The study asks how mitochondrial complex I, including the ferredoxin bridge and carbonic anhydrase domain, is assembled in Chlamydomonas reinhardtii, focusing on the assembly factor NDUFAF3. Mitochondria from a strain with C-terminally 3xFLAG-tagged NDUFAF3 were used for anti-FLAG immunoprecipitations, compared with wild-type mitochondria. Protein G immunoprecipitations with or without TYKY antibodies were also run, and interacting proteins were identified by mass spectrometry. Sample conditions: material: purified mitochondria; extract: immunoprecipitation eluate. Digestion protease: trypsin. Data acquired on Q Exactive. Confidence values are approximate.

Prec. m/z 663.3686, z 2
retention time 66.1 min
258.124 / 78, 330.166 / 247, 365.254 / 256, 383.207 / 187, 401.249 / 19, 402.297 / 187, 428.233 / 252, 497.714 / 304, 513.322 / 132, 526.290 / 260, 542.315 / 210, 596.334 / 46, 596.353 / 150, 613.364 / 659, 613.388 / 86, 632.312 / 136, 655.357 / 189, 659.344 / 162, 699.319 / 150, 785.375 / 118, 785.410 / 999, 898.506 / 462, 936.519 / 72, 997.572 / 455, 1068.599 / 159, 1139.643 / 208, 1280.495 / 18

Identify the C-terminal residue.
R = arginine.

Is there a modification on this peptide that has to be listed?
The answer is no.

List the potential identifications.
{"WAAVLGDPDLLR": "99%"}

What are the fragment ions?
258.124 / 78 b2, 330.166 / 247 ?, 365.254 / 256 ?, 383.207 / 187 ?, 401.249 / 19 ?, 402.297 / 187 ?, 428.233 / 252 b4, 497.714 / 304 ?, 513.322 / 132 ?, 526.290 / 260 y10-NH3²⁺, 542.315 / 210 ?, 596.334 / 46 y5-NH3, 596.353 / 150 ?, 613.364 / 659 y5, 613.388 / 86 ?, 632.312 / 136 ?, 655.357 / 189 ?, 659.344 / 162 ?, 699.319 / 150 ?, 785.375 / 118 ?, 785.410 / 999 y7, 898.506 / 462 y8, 936.519 / 72 ?, 997.572 / 455 y9, 1068.599 / 159 y10, 1139.643 / 208 y11, 1280.495 / 18 ?

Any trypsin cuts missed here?
No missed cleavages.

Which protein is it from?
Cilia- and flagella-associated protein 251 (CFAP251, A8IRK7), residues 625 to 636; number of other genes with the same peptide: 1.

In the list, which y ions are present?
y5, y7, y8, y9, y10 and y11.

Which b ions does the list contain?
b2 and b4.